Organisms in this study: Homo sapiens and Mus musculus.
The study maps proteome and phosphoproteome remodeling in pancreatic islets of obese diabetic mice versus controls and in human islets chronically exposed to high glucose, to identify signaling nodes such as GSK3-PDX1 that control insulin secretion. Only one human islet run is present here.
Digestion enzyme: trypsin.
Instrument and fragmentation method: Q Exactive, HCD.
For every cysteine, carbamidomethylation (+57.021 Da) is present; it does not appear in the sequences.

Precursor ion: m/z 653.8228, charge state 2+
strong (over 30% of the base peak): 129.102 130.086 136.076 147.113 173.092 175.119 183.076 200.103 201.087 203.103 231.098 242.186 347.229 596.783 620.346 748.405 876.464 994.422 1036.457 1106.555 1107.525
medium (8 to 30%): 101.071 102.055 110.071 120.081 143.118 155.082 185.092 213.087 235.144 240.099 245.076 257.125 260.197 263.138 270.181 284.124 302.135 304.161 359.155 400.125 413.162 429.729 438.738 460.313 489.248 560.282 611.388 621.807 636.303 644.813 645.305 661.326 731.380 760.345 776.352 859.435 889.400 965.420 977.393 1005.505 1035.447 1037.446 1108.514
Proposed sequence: AETEQQCLSLK
Chance of being right: 0.99
Molecular formula: C53H91N15O21S
Matched intensity: 56%
Backbone bonds with an ion: 9 of 10
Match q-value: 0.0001
Peaks accounted for:
201.087,b2
173.092,a2
129.102,y1-18
147.113,y1
347.229,y3
876.464,y7
748.405,y6
1106.555,y9
620.346,y5
242.186,y2-18
231.098,internal ET
203.103,internal ET-28
183.076,b2-18
130.086,y1-17
1005.505,y8
859.435,y7-17
102.055,E immonium
260.197,y2
213.087,internal ET-18
284.124,b3-18
302.135,b3
460.313,y4
731.380,y6-17
101.071,Q immonium
429.729,y7-18^2
645.305,p-17^2
644.813,p-18^2
257.125,internal QQ
359.155,internal TEQ
438.738,y7^2